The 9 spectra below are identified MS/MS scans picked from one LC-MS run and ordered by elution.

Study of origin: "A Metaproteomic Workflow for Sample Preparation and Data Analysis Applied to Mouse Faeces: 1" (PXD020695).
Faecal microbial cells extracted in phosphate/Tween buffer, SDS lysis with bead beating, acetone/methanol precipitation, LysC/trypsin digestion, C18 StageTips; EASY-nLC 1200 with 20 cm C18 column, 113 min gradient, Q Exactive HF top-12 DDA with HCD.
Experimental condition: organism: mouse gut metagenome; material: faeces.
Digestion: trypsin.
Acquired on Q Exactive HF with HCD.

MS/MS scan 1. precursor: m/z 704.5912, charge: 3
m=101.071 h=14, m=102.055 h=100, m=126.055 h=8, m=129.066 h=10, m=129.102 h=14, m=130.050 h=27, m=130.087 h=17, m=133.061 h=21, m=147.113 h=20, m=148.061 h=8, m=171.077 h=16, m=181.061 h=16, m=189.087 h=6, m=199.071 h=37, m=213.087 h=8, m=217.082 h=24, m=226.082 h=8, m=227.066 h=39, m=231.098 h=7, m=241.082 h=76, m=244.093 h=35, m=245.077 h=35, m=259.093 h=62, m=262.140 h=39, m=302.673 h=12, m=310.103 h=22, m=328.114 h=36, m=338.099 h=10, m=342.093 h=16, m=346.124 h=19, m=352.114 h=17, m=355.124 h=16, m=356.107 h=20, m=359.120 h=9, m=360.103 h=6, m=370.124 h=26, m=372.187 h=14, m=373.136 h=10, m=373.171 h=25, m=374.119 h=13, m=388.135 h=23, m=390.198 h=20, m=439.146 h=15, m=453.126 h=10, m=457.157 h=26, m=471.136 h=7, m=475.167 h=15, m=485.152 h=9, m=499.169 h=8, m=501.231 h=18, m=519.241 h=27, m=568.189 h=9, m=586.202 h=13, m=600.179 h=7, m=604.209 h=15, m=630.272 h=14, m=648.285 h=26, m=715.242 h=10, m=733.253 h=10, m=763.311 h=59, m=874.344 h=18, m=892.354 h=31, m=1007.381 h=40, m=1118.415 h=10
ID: ESEEEEEDQDEDEEQDK
Assignment confidence: 99%
Elemental formula: C80H118N20O47; Precursor error: +2.8 ppm; Observed mass: 2110.752 Da
What each peak is:
  101.07 immonium Q
  102.06 a1
  129.10 y1-H2O
  130.09 y1-NH3
  147.11 y1
  189.09 a2
  199.07 b2-H2O
  217.08 b2
  227.07 int(ED-H2O)
  231.10 int(EE-CO)
  241.08 int(EE-H2O)
  244.09 int(DQ)
  245.08 int(ED)
  259.09 int(EE)
  262.14 y2
  328.11 b3-H2O
  342.09 int(DED-H2O)
  346.12 b3
  355.12 int(EDQ-H2O)
  356.11 int(EED-H2O)
  359.12 int(DQD)
  360.10 int(DED)
  370.12 int(EEE-H2O)
  372.19 y3-H2O
  373.14 int(EDQ)
  373.17 y3-NH3
  374.12 int(EED)
  388.14 int(EEE)
  390.20 y3
  457.16 b4-H2O
  475.17 b4
  501.23 y4-H2O
  519.24 y4
  586.20 b5-H2O
  604.21 b5
  630.27 y5-H2O
  648.29 y5
  715.24 b6-H2O
  733.25 b6
  763.31 y6
  874.34 y7-H2O
  892.35 y7
  1007.38 y8
  1118.42 y9-NH3

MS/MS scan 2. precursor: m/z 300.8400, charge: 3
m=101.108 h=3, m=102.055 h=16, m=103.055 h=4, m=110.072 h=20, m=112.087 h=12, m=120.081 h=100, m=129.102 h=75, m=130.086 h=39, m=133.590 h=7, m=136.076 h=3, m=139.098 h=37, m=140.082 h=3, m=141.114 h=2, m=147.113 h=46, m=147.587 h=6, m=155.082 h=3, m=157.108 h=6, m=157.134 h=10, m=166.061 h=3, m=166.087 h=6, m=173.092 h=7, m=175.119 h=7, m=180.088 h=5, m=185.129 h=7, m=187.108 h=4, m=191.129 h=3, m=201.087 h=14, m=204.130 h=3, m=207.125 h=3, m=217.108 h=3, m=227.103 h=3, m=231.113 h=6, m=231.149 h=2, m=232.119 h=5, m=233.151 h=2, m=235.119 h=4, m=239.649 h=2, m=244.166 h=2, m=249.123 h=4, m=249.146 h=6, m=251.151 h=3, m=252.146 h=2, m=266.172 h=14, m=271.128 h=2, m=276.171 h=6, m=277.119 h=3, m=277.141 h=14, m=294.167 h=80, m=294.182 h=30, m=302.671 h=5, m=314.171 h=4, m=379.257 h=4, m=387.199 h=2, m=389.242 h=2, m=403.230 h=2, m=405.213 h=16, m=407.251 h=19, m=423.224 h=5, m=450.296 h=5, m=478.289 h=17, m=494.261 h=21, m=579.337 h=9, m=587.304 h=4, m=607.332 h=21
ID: RHLAEFK
Assignment confidence: 99%
Elemental formula: C41H65N13O10; Precursor error: +0.5 ppm; Observed mass: 899.498 Da
What each peak is:
  101.11 immonium K
  102.06 immonium E
  110.07 immonium H
  112.09 immonium R-NH3
  120.08 immonium F
  129.10 y1-H2O
  130.09 y1-NH3
  147.11 y1
  147.59 b2++
  157.13 int(LA-CO)
  173.09 int(AE-CO)
  185.13 int(LA)
  201.09 int(AE)
  204.13 b3++
  239.65 b4++
  249.12 int(EF-CO)
  251.15 int(HL)
  266.17 a2
  276.17 y2-H2O
  277.12 int(EF)
  277.14 b2-NH3
  294.17 b2
  294.18 y2
  314.17 int(LAE)
  379.26 a3
  389.24 b3-H2O
  405.21 y3-H2O
  407.25 b3
  423.22 y3
  450.30 a4
  478.29 b4
  494.26 y4
  579.34 a5
  607.33 b5

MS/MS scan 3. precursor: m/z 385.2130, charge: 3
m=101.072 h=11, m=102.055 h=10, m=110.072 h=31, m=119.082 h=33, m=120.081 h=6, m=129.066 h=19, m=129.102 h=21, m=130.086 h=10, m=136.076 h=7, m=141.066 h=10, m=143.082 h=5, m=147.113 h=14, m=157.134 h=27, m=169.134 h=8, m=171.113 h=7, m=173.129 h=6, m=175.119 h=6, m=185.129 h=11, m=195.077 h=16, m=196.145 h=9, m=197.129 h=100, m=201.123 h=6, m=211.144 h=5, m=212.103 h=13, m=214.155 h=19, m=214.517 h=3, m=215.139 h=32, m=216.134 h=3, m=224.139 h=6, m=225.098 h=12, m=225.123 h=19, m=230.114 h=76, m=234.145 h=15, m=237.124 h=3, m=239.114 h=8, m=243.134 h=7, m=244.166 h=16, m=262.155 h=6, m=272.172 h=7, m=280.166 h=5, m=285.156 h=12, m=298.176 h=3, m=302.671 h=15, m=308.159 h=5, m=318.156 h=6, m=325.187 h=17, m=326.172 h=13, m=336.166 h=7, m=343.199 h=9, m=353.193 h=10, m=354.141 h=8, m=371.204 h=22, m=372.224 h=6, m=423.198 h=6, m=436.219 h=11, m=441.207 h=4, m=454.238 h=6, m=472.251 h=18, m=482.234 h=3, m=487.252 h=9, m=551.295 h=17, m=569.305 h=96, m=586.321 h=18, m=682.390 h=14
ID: ELTQIPTHSK
Assignment confidence: 99%
Elemental formula: C50H84N14O17; Precursor error: +2.8 ppm; Observed mass: 1152.617 Da
What each peak is:
  101.07 immonium Q
  102.06 a1
  110.07 immonium H
  129.10 y1-H2O
  130.09 y1-NH3
  147.11 y1
  215.14 a2
  216.13 y2-H2O
  225.12 b2-H2O
  234.15 y2
  243.13 b2
  285.16 y5++
  318.16 int(PTH-H2O)
  325.19 int(LTQ-H2O)
  326.17 b3-H2O
  336.17 int(PTH)
  343.20 int(LTQ)
  353.19 y3-H2O
  371.20 y3
  423.20 int(PTHS)
  454.24 y4-H2O
  472.25 y4
  551.30 y5-H2O
  569.31 y5

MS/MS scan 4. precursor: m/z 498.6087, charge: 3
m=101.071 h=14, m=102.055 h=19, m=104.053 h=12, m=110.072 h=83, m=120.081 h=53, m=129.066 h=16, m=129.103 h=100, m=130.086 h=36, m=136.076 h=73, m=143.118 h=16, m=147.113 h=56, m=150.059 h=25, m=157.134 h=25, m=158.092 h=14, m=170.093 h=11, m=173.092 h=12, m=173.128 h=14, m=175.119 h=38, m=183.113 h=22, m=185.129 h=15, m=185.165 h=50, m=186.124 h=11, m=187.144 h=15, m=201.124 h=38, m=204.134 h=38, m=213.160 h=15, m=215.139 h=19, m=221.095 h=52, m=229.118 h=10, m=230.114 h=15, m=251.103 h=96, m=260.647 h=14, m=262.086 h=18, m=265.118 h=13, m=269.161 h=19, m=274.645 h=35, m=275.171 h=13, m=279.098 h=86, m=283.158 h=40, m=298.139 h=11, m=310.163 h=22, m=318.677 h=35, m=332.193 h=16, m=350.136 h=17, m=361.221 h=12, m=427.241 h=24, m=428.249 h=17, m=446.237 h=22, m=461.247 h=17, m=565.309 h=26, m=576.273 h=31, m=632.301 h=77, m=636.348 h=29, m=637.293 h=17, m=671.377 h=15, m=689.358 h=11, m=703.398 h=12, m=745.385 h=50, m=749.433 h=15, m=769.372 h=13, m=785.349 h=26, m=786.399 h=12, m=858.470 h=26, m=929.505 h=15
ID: KGEIHALLGENGAGK
Assignment confidence: 99%
Elemental formula: C64H108N20O21; Precursor error: +3.0 ppm; Observed mass: 1492.804 Da
What each peak is:
  102.06 immonium E
  110.07 immonium H
  129.10 y1-H2O
  130.09 y1-NH3
  147.11 y1
  186.12 b2
  204.13 y2
  274.65 b5-NH3++
  275.17 y3
  283.16 b5++
  298.14 b3-NH3
  310.16 b6-NH3++
  318.68 b6++
  332.19 y4
  428.25 b4
  446.24 y5
  565.31 b5
  632.30 y7
  636.35 b6
  745.39 y8
  749.43 b7
  858.47 y9
  929.51 y10

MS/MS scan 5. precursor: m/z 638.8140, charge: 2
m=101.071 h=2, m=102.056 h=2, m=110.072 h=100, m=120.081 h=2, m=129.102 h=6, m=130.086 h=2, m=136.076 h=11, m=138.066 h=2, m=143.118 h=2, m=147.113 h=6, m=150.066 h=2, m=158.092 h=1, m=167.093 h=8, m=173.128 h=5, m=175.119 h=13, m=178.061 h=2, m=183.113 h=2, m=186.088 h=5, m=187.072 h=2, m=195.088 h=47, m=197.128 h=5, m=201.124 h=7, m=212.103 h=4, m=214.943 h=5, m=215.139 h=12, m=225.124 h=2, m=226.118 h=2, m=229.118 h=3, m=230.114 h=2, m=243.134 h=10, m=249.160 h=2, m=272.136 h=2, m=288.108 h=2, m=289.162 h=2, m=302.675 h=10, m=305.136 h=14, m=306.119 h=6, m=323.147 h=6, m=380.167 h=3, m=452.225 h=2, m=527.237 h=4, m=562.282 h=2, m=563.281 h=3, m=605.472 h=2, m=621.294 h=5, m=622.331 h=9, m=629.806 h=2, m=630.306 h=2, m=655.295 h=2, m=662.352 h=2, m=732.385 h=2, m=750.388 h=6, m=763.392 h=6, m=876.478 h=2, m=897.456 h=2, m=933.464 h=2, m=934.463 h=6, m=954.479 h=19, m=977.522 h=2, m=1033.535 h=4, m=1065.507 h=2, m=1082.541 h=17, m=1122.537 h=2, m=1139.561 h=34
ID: HGQGFQGLYNR
Assignment confidence: 99%
Elemental formula: C56H81N19O16; Precursor error: +2.0 ppm; Observed mass: 1275.613 Da
What each peak is:
  101.07 immonium Q
  110.07 immonium H
  120.08 immonium F
  136.08 immonium Y
  158.09 y1-NH3
  167.09 a2
  175.12 y1
  186.09 int(GQ)
  195.09 b2
  272.14 y2-NH3
  289.16 y2
  305.14 b3-H2O
  306.12 b3-NH3
  323.15 b3
  380.17 b4
  452.23 y3
  527.24 b5
  622.33 y5
  629.81 precursor-H2O++
  630.31 precursor-NH3++
  655.30 b6
  750.39 y6
  897.46 y7
  954.48 y8
  1065.51 y9-NH3
  1082.54 y9
  1122.54 y10-NH3
  1139.56 y10

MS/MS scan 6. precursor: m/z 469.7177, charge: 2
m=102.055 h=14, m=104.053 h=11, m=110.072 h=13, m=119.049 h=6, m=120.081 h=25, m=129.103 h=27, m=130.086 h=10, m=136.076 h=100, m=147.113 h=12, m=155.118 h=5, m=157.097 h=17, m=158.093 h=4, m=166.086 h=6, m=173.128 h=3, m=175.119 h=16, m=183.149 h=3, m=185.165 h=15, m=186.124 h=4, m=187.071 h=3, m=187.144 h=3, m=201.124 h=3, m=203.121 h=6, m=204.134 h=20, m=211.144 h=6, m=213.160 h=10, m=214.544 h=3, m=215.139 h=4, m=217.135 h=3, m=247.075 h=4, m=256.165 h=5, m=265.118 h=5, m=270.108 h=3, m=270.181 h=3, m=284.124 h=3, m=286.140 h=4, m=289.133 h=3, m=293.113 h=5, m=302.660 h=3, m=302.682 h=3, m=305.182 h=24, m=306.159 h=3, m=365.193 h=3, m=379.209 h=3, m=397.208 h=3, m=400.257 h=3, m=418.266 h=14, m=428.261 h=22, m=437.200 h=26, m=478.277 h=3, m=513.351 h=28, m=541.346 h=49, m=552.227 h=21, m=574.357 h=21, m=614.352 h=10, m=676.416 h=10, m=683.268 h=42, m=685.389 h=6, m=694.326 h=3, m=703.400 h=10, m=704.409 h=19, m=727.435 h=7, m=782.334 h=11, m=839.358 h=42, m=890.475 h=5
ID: VGVMDMMR
Assignment confidence: 99%
Elemental formula: C37H67N11O11S3; Precursor error: +2.6 ppm; Observed mass: 937.421 Da
What each peak is:
  104.05 immonium M
  129.10 a2
  157.10 b2
  158.09 y1-NH3
  175.12 y1
  256.17 b3
  289.13 y2-NH3
  306.16 y2
  437.20 y3
  552.23 y4
  683.27 y5
  782.33 y6
  839.36 y7

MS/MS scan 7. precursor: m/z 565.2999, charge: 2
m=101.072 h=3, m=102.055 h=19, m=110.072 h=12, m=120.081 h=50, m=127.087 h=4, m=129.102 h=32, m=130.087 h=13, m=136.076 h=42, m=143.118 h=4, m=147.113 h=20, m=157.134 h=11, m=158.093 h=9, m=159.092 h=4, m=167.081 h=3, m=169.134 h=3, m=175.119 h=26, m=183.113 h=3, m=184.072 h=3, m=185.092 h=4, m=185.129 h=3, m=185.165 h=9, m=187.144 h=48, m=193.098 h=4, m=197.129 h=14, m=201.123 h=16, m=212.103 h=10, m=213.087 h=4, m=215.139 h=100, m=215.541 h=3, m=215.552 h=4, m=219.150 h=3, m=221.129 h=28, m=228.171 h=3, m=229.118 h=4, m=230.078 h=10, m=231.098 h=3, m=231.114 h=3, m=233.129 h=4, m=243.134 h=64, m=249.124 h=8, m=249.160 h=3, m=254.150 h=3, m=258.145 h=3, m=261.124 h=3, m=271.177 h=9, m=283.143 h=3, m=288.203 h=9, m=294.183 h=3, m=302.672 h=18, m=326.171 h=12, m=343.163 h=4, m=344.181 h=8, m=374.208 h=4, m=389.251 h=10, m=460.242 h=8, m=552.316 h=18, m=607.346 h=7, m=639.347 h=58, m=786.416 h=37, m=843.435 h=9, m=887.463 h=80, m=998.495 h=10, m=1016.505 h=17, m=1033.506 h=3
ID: LETFSYTLR
Assignment confidence: 99%
Elemental formula: C52H80N12O16; Precursor error: +3.3 ppm; Observed mass: 1128.585 Da
What each peak is:
  102.06 immonium E
  120.08 immonium F
  136.08 immonium Y
  158.09 y1-NH3
  175.12 y1
  213.09 int(ET-H2O)
  215.14 a2
  221.13 int(TF-CO)
  231.10 int(ET)
  231.11 int(TF-H2O)
  243.13 b2
  249.12 int(TF)
  271.18 y2-NH3
  288.20 y2
  326.17 b3-H2O
  344.18 b3
  389.25 y3
  552.32 y4
  639.35 y5
  786.42 y6
  887.46 y7
  998.50 y8-H2O
  1016.51 y8

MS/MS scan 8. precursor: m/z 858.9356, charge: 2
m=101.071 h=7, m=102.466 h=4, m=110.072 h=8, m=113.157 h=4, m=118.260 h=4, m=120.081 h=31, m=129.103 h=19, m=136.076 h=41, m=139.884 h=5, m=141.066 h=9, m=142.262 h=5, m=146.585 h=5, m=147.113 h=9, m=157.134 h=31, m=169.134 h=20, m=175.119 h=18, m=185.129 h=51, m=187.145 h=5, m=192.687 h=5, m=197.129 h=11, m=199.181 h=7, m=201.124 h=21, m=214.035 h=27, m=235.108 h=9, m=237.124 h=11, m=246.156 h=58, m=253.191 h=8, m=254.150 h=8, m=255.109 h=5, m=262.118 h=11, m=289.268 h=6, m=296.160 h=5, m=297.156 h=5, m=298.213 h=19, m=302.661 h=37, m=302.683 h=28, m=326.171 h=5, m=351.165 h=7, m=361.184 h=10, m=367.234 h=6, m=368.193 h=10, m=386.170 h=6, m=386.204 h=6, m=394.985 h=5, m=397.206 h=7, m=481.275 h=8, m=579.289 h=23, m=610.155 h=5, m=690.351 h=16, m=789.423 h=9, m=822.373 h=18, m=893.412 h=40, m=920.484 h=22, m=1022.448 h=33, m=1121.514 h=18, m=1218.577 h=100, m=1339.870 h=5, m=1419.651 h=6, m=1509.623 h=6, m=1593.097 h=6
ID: ALLSNPVEAQDAFDAR
Assignment confidence: 99%
Elemental formula: C74H117N21O26; Precursor error: +5.1 ppm; Observed mass: 1715.857 Da
What each peak is:
  101.07 immonium Q
  120.08 immonium F
  157.13 a2
  169.13 int(PV-CO)
  175.12 y1
  185.13 b2
  197.13 int(PV)
  201.12 int(LS)
  246.16 y2
  298.21 b3
  326.17 int(PVE)
  361.18 y3
  367.23 b4-H2O
  386.17 int(AQDA)
  397.21 int(PVEA)
  481.28 b5-H2O
  579.29 y5
  822.37 y7
  893.41 y8
  1022.45 y9
  1121.51 y10
  1218.58 y11
  1419.65 y13

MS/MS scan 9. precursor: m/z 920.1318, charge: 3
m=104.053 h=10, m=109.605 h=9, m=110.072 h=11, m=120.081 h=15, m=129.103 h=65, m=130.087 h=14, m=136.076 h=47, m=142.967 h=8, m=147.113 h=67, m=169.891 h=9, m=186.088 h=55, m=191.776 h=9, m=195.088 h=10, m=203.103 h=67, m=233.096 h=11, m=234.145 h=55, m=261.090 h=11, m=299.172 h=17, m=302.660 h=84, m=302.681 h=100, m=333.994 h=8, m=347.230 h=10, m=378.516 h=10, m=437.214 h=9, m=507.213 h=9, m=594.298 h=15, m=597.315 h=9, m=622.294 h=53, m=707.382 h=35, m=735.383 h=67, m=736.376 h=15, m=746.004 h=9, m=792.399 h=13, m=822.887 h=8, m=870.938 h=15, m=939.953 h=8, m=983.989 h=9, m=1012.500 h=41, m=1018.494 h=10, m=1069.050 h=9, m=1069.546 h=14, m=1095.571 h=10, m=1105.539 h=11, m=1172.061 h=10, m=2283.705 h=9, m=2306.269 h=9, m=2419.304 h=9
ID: GQLEGHLGPETPLAMDRFPYMALSK
Assignment confidence: 90%
Elemental formula: C123H192N32O36S2; Precursor error: +4.2 ppm; Observed mass: 2757.374 Da
What each peak is:
  104.05 immonium M
  110.07 immonium H
  120.08 immonium F
  129.10 y1-H2O
  130.09 y1-NH3
  136.08 immonium Y
  147.11 y1
  186.09 b2
  195.09 int(GH)
  234.15 y2
  299.17 b3
  347.23 y3
  437.21 int(LEGH)
  594.30 a6
  622.29 b6
  707.38 a7
  735.38 b7
  792.40 b8
  870.94 y15++
  983.99 y17++
  1012.50 y18++
  1018.49 b10
  1069.05 y19++
  1069.55 y19++ isotope
  1095.57 y9-NH3
  1105.54 b20++